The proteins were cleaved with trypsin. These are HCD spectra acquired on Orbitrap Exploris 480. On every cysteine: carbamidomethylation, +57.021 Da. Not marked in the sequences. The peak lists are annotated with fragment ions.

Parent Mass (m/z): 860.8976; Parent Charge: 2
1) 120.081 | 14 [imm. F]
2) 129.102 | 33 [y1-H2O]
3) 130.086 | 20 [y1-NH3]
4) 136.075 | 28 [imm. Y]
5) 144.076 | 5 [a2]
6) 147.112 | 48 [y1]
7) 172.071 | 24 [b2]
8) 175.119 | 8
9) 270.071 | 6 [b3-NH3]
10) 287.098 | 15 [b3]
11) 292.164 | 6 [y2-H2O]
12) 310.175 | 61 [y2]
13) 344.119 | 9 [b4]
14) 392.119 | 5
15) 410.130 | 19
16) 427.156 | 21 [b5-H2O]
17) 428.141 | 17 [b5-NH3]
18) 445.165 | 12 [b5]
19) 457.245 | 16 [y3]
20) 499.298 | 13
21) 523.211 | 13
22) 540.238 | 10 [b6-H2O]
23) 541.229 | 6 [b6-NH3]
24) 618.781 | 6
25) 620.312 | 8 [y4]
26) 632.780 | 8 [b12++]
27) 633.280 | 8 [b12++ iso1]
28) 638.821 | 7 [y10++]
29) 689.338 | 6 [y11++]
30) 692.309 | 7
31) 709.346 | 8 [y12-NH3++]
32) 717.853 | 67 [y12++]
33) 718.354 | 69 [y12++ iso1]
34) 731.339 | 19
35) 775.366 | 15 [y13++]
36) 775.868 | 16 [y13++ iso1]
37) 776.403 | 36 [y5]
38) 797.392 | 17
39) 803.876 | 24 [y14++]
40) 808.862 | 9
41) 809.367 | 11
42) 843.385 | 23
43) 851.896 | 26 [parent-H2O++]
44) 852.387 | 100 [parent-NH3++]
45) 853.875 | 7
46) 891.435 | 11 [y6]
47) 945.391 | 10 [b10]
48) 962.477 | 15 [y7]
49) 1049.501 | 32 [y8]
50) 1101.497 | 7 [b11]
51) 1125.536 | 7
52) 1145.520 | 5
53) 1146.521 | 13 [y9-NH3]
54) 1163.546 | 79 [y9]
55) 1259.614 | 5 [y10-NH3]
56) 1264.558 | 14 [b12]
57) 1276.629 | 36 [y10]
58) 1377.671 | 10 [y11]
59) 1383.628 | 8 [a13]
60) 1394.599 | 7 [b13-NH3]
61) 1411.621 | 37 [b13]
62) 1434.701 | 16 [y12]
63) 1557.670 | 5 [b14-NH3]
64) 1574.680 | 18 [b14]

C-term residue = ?
Lysine (K)

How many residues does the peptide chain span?
Length: 15 residues.

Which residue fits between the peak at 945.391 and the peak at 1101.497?
Measured gap 156.106 versus residue mass 156.101: a match to arginine (R).

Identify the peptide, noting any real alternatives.
NGDGTINSADRYFYK
Reliability: near certain

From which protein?
TonB-dependent receptor (DW712_14290, A0A414L834, Bacteroides intestinalis), residues 864 to 878; it is shared, with other genes numbering 2.

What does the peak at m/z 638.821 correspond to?
m/z 638.821 is labelled y10++, which refers to the last 10 residues (INSADRYFYK), charge 2+.

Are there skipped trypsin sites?
Yes, 1; the enzyme did not cut after R11.